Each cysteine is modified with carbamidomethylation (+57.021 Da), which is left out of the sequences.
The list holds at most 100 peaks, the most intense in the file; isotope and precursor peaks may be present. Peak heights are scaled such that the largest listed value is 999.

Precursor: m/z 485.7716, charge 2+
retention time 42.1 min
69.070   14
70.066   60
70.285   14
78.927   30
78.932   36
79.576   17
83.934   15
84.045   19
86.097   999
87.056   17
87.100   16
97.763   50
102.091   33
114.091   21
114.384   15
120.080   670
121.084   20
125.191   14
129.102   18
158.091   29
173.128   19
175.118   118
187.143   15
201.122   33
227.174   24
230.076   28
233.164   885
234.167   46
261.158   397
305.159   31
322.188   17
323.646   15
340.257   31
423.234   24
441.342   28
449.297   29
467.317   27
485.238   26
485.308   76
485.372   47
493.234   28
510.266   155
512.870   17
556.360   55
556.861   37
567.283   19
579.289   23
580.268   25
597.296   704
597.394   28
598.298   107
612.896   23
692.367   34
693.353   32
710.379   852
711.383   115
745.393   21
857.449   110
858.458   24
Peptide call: LFISSTFR
Estimated probability: 99%
Lower-ranked matches: nothing close
Molecular formula: C46H71N11O12
Theoretical neutral mass: 969.5284 Da
Precursor mass error: +0.3 ppm
Cleavages seen: 7 of 7
Source protein: Telomerase protein component 1 (TEP1, Q99973)
Residues: 901-908
Observed mass: 969.529 Da
Identified fragments: 86.097 imm. L/I | 233.164 a2 | 710.379 y6 | 597.296 y5 | 120.080 imm. F | 261.158 b2 | 510.266 y4 | 175.118 y1 | 711.383 y6 iso1 | 857.449 y7 | 598.298 y5 iso1 | 234.167 a2 iso1 | 692.367 y6-H2O | 201.122 int(IS) | 693.353 y6-NH3 | 305.159 y2-NH3 | 158.091 y1-NH3 | 493.234 y4-NH3 | 580.268 y5-NH3 | 858.458 y7 iso1 | 423.234 y3 | 579.289 y5-H2O | 121.084 imm. F iso1 | 173.128 int(IS-CO) | 322.188 y2 | 87.100 imm. L/I iso1

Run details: Sample organism: Homo sapiens. Conditions of this sample: material: primary CD4 T cells; extract: anti-PKCθ immunoprecipitation. Proteins were proteolysed with trypsin.